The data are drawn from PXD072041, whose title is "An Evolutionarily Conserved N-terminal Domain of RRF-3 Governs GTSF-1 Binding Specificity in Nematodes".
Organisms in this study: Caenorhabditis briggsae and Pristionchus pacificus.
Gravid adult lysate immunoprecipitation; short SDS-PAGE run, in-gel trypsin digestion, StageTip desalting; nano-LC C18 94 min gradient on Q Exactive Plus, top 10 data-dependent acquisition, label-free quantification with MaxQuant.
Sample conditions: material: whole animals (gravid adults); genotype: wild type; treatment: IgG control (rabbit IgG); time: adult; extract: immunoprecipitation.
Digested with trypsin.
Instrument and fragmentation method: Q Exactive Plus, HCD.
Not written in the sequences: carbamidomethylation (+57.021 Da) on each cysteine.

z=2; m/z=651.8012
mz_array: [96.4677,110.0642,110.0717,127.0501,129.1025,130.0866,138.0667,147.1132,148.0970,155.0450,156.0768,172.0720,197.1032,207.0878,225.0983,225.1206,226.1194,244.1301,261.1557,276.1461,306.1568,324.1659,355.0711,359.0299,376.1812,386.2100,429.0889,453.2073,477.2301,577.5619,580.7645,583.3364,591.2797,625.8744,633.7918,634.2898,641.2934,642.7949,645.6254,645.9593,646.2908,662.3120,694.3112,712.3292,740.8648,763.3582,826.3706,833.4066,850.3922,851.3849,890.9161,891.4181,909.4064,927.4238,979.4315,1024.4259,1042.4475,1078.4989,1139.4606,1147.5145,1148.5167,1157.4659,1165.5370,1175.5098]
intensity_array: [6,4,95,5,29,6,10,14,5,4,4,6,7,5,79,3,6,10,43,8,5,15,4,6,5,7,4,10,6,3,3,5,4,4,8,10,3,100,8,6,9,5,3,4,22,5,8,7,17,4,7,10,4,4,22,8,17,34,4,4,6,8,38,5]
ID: HSVESTANTDNK, confident, 99%
Molecular formula: C51H83N17O23
Theoretical neutral mass: 1301.5848 Da
Bonds covered: 11 of 11
Protein: H(+)-transporting two-sector ATPase (WBGene00113083, A0A2A6B2L3)
Protein positions: 549-560
Stretches of unproven order: none
Annotation: 110.0717 = imm. H, 129.1025 = y1-H2O, 130.0866 = y1-NH3, 147.1132 = y1, 197.1032 = a2, 207.0878 = b2-H2O, 225.0983 = b2, 244.1301 = y2-NH3, 261.1557 = y2, 306.1568 = b3-H2O, 324.1659 = b3, 376.1812 = y3, 453.2073 = b4, 477.2301 = y4, 591.2797 = y5, 641.2934 = b6, 642.7949 = parent-H2O++, 662.3120 = y6, 694.3112 = b7-H2O, 712.3292 = b7, 763.3582 = y7, 826.3706 = b8, 850.3922 = y8, 909.4064 = b9-H2O, 927.4238 = b9, 979.4315 = y9, 1024.4259 = b10-H2O, 1042.4475 = b10, 1078.4989 = y10, 1139.4606 = b11-NH3, 1147.5145 = y11-H2O, 1148.5167 = y11-NH3, 1165.5370 = y11